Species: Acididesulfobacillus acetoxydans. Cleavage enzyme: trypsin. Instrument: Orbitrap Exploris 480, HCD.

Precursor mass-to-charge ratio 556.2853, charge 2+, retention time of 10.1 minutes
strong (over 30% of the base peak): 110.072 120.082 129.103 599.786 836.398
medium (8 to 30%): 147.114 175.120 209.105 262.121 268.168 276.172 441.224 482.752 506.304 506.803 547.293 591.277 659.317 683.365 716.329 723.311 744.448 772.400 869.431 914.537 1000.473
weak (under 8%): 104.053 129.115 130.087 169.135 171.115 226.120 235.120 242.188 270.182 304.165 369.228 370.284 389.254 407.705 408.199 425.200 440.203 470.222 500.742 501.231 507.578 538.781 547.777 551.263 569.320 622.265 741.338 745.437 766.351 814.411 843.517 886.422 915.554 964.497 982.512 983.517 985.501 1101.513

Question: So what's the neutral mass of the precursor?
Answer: With 1.00728 as the proton mass, (m/z − 1.00728) × 2 = 1110.556 Da.

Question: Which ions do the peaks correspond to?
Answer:
104.053,M immonium
120.082,F immonium
129.115,R immonium
175.120,y1
276.172,b2
389.254,b3
482.752,y8(2+)
547.777,prec-17(2+)
622.265,y5
659.317,y6-64
723.311,y6
772.400,y7-64
836.398,y7
964.497,y8

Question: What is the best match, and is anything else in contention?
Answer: FKITEM[Oxidation]GNR
Estimated probability: 0.99

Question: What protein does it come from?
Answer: Ribosomal RNA small subunit methyltransferase E (DEACI_1267, A0A8S0X285), residues 5 to 13.